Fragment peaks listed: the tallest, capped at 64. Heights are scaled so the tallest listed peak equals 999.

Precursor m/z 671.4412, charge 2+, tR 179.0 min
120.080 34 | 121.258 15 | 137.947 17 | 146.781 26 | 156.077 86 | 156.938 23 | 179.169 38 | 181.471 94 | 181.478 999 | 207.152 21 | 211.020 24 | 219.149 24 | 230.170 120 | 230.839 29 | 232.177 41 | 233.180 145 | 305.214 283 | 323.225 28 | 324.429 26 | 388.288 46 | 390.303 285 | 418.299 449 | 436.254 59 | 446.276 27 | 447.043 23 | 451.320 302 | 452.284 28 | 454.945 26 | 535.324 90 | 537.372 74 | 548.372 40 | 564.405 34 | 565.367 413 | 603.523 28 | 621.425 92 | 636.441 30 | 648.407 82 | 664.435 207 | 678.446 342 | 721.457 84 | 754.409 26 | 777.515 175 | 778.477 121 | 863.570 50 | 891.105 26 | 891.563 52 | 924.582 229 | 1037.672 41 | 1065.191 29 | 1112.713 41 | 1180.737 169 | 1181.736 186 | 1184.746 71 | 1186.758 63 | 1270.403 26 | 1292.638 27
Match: [+304.2071]-LFVGGIK[+304.2071] (50%) / [+304.2071]-IFVGGIK[+304.2071] (30%) / [+304.2071]-LFVGGLK[+304.2071] (15%)
I/L variants: identical fragment masses.
What each peak is (first sequence):
- imm F, 120.080
- cleaved tag, 305.214
- a1, 390.303
- b1, 418.299
- y1, 451.320
- a2, 537.372
- y2, 564.405
- b2, 565.367
- y3, 621.425
- a3, 636.441
- b3, 664.435
- y4, 678.446
- b4, 721.457
- y5, 777.515
- b5, 778.477
- a6, 863.570
- b6, 891.563
- y6, 924.582

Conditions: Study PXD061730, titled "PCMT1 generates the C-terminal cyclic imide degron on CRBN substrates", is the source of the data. Species in the dataset: Homo sapiens and Mus musculus. Urea lysis, reduction and alkylation, methanol-chloroform precipitation, Lys-C/trypsin digestion, TMTpro 16-plex labelling, high-pH reverse-phase fractionation into 20 pooled fractions, LC-MS/MS on an Orbitrap Eclipse. The sample: run type: fraction series; material: hippocampus; tmt channels: wild type and Crbn knockout mice (4 each); fraction: 14. Digested with trypsin. Data were collected with HCD fragmentation on Orbitrap Eclipse.